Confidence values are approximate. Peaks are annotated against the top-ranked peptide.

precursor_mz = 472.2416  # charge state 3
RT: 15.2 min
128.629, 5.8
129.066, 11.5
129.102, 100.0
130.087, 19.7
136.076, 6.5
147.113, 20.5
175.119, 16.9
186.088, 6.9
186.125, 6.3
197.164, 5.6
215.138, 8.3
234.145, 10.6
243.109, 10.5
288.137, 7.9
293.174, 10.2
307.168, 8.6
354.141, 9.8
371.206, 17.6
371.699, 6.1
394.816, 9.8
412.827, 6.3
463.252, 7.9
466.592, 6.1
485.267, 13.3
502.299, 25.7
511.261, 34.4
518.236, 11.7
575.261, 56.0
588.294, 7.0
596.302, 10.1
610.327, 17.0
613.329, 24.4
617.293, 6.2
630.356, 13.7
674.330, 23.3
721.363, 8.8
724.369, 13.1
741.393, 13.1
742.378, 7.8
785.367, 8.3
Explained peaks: 147.113 y1; 234.145 y2; 371.206 y3; 518.236 y4; 575.261 y5; 288.137 y5 2+; 674.330 y6; 485.267 b5; 613.329 b6; 307.168 b6 2+; 741.393 b7; 129.102 y1-H2O; 130.087 y1-NH3; 511.261 y5-CH4SO; 610.327 y6-CH4SO; 785.367 y7-NH3; 596.302 b6-NH3; 724.369 b7-NH3; 186.088 int. GQ; 243.109 int. GGQ
Ranked matches:
1. KLEGGQQVGM(ox)HSK [0.99]
Chemical formula: C58H99N19O20S
Calculated mass: 1413.7034 Da
Error: -0.3 ppm
Share of listed intensity explained: 70%
Protein: Serine/threonine-protein kinase Nek9 (NEK9, Q8TD19)
Location: 933-945
Measured neutral mass: 1413.703 Da

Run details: The sample was prepared from Homo sapiens. Conditions of this sample: strain: A431; treatment: BH3-mimetic cocktail (ABT-737 plus S63845); dose: 2.5 µM ABT-737, 0.5 µM S63845. Proteolysis was carried out with trypsin. Tandem mass spectra were obtained on Orbitrap Eclipse by means of HCD fragmentation.